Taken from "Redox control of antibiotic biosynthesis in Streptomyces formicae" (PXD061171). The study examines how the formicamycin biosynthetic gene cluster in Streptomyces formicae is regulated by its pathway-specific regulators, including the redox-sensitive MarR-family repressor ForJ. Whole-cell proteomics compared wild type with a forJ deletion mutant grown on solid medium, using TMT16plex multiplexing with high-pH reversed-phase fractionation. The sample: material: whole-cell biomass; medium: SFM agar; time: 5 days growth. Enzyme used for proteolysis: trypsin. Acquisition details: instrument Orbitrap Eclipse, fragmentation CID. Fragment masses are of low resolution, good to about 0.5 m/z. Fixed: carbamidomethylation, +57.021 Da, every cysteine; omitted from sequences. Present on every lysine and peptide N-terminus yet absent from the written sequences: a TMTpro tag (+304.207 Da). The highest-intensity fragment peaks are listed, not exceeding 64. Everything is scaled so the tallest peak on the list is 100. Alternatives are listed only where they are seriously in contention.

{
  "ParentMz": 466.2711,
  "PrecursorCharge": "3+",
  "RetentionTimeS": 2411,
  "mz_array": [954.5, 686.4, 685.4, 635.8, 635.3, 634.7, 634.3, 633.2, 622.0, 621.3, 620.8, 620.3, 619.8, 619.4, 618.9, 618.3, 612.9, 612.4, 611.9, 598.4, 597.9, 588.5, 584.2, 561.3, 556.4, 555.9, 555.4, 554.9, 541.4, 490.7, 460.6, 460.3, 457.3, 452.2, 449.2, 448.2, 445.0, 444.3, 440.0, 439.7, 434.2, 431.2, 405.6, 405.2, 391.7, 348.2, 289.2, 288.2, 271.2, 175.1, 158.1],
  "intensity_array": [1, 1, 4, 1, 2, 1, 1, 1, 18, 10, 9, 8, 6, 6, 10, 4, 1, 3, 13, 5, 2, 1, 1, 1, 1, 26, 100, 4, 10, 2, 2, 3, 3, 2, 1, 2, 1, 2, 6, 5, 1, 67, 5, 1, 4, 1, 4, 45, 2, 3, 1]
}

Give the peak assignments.
175.1	y1 +R
288.2	y2 +L
685.4	y7
391.7	y8^2+ +P
555.4	b9^2+
611.9	b10^2+ +L
457.3	y4-NH3
541.4	b2-NH3
598.4	b3-NH3
686.4	y7 M+1

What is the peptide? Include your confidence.
RPGPPGGGELR
Probability: 99%
Alternative assignments: nothing close

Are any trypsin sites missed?
Zero missed sites.

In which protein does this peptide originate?
PASTA domain-containing protein (KY5_4701c, A0A291QDE2), residues 92 to 102.

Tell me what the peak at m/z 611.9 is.
Peak at m/z 611.9, assigned b10^2+: the first 10 residues (RPGPPGGGEL), charge 2+.